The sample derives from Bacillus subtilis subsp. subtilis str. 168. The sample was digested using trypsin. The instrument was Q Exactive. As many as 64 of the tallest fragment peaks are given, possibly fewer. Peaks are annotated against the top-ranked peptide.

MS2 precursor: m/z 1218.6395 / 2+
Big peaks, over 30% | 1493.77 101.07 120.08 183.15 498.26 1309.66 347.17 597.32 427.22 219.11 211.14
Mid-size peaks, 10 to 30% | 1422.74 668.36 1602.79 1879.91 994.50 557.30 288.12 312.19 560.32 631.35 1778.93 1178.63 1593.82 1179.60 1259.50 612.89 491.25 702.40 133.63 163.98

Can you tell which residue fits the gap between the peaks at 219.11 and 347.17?
The spacing of 128.06 matches glutamine (Q), whose residue mass is 128.06.

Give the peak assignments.
101.07,Q immonium
120.08,F immonium
183.15,int. PI-28
211.14,int. PI
219.11,b2
288.12,int. TDA
312.19,int. PIT
347.17,b3
427.22,int. PITD
498.26,int. PITDA
557.30,b5
560.32,y4
597.32,int. PITDAV
631.35,y5
702.40,y6
994.50,y8
1178.63,y10
1309.66,y11
1422.74,y12
1493.77,y13
1778.93,y16

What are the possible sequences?
FAQPITDAVALMAIEYAAHYIK
Est. probability: 0.99

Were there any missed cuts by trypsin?
No missed sites.

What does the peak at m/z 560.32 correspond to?
m/z 560.32 is labelled y4, which refers to the last 4 residues (HYIK), charge 1+.

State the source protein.
Choline dehydrogenase (gbsB, P71017), residues 220 to 241.